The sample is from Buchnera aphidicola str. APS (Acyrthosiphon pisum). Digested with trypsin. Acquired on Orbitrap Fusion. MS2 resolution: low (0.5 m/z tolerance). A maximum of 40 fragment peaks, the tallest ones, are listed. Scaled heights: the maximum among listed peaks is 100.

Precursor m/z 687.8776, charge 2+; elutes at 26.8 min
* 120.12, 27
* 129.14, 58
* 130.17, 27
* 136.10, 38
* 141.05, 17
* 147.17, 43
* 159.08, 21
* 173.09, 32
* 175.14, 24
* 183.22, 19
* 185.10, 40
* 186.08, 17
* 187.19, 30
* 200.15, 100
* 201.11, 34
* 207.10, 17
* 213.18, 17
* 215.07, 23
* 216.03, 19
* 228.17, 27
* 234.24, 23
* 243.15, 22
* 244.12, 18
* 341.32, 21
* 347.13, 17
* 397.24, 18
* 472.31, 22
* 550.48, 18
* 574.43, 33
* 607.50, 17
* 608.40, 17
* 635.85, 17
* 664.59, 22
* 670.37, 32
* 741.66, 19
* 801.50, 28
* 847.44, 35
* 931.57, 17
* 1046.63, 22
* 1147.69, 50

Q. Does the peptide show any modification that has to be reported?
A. None.

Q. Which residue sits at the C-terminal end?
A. The residue is lysine (K).

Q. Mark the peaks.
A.
- y1, 147.17
- y2, 234.24
- y3, 347.13
- y8, 931.57
- y9, 1046.63
- y10, 1147.69
- y10++, 574.43
- b2, 228.17
- y1-H2O, 129.14
- y7-NH3, 801.50
- a2, 200.15

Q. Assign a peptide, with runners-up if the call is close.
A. NITDIDDKIISK, very high